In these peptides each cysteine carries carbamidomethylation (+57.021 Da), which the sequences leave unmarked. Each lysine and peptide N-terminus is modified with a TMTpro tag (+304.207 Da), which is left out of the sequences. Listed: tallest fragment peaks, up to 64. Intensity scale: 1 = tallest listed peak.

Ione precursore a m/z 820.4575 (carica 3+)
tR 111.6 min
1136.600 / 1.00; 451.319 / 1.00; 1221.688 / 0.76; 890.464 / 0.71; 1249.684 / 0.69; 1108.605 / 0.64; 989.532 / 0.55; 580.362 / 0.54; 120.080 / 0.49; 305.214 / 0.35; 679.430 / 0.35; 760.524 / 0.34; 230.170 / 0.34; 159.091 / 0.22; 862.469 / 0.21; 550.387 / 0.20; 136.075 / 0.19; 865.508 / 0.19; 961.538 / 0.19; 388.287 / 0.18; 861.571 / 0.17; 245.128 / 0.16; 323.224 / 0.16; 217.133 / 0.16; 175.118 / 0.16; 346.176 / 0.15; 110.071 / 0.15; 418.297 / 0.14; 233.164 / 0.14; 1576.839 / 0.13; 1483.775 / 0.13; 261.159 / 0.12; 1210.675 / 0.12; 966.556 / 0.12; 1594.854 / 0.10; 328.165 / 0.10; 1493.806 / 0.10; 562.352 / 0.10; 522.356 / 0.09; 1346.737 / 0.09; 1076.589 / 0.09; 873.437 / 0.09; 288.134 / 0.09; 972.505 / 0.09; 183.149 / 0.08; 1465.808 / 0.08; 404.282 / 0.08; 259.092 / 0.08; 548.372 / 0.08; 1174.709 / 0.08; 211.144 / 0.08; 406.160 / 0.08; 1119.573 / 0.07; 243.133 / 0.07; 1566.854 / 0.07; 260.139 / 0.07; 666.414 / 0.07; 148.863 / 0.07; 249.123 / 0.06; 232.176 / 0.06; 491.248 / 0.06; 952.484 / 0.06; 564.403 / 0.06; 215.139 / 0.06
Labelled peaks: 451.32 y1, 580.36 y2, 679.43 y3, 865.51 y4, 966.56 y5, 1210.68 y7, 890.46 b5, 989.53 b6, 1136.60 b7, 1249.68 b8, 1346.74 b9, 1493.81 b10, 1594.85 b11, 562.35 y2-H2O, 873.44 b5-NH3, 972.51 b6-NH3, 1119.57 b7-NH3, 1576.84 b11-H2O, 862.47 a5, 961.54 a6, 1108.61 a7, 1221.69 a8, 1465.81 a10, 1566.85 a11, 183.15 internal LP-CO, 211.14 internal LP, 217.13 internal PF-CO, 233.16 internal FL-CO, 245.13 internal PF, 249.12 internal FT, 260.14 internal TW-CO, 261.16 internal FL, 288.13 internal TW, 328.17 internal PFT-H2O, 346.18 internal PFT, 120.08 Imm-F, 159.09 Imm-W, 305.21 intact tag
Top candidate: REGNEVFLPFTWVEK (prob. 99%)
Intensity explained: 76% | Backbone bonds with an ion: 10 of 14 | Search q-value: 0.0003 | Protein match: D-glucuronyl C5-epimerase (Glce, Q9EPS3) | Protein positions: 121-135 | Taxon: Mus musculus | Neutral mass: 2458.351 Da

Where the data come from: The sample was obtained from Mus musculus. Recorded for this sample: material: chondrocytes; extract: total protein (unenriched); fraction: 01. Protease used: trypsin. Measurements were performed with Orbitrap Fusion Lumos as the instrument.